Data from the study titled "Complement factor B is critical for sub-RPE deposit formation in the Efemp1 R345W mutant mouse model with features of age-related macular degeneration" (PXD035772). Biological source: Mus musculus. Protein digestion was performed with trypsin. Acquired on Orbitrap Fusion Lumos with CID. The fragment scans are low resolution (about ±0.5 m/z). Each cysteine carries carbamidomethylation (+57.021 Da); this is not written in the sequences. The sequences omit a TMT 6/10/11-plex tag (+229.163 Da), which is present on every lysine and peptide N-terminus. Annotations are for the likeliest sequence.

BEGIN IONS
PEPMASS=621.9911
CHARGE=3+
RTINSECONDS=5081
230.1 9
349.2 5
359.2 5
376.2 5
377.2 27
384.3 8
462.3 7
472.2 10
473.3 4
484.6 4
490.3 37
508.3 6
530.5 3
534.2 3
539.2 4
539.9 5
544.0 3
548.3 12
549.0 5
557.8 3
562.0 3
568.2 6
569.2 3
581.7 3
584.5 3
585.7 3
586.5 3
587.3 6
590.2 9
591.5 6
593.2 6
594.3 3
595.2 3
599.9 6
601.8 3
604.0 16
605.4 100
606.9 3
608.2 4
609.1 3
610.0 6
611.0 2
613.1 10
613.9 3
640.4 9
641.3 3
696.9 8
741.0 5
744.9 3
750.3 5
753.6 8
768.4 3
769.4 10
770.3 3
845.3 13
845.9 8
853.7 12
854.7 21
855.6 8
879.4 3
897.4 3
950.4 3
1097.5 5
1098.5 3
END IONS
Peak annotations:
y8^2 548.3
y9^2 +E 613.1
y11^2 +PA 696.9
y12^2 +L 753.6
b1 +E 359.2
b2 +L 472.2
b4 +PA 640.4
b5 +E 769.4
b6 +Q 897.4
b8 +AE 1097.5
b12^2 845.3
y4-NH3 587.3
b2 13C 473.3
b4 13C 641.3
b5 13C 770.3
b8 13C 1098.5
Sequence: ELPAEQAEYCIRR (99%)
Modified residues: only the fixed ones
Error: +0.2 ppm
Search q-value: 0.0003
From protein: Alpha-actinin-3 (Actn3, O88990)
Location: 859-871
Precursor neutral mass: 1862.951 Da
Residues whose order the peaks leave open: P3-A4, A7-E8, Y9-R12